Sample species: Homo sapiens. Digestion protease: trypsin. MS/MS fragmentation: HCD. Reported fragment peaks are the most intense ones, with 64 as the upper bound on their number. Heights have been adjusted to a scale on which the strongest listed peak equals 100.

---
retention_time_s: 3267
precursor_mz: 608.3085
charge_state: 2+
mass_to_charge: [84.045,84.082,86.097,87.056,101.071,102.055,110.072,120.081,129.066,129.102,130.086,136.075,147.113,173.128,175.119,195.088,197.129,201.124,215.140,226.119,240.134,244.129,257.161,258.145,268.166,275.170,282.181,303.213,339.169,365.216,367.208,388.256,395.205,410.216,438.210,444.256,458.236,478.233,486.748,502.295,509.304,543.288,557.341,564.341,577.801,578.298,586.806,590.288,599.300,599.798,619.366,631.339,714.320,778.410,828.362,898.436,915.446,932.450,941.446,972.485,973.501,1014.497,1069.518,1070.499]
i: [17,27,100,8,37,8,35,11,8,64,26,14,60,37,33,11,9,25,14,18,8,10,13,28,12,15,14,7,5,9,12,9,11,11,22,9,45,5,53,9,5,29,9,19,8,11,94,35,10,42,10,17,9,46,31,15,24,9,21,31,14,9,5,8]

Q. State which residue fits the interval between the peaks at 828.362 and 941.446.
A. It works out to 113.084, which fits leucine or isoleucine (L/I) (residue mass 113.084).

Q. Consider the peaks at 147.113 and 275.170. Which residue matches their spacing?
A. The residue matching the gap of 128.057 is glutamine (Q), residue mass 128.059.

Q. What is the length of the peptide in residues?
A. It contains 10 residues.

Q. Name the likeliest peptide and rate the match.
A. [Carbamyl]-SLGHFENLQK (confidence 99%)

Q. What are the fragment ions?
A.
84.05 imm(E-H2O)
84.08 imm(K-NH3)
86.10 imm(L/I)
87.06 imm(N)
101.07 imm(Q)
102.06 imm(E)
110.07 imm(H)
120.08 imm(F)
129.10 y1-H2O
130.09 y1-NH3
147.11 y1
195.09 int GH
226.12 b2-H2O
244.13 b2
257.16 y2-H2O
258.15 y2-NH3
275.17 y2
388.26 y3
410.22 a4
438.21 b4
458.24 y7++
478.23 y8-NH3++
486.75 y8++
502.30 y4
543.29 y9++
599.30 prec-H2O++
599.80 prec-NH3++
631.34 y5
714.32 b6
778.41 y6
828.36 b7
898.44 y7-NH3
941.45 b8
972.49 y8

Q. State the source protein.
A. Cip1-interacting zinc finger protein (CIZ1, Q9ULV3), residues 821 to 830.

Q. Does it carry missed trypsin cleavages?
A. No missed cleavages.

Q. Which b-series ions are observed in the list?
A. b2, b4, b6, b7 and b8.

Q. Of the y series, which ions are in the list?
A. y1, y2, y3, y4, y5, y6, y7, y8 and y9.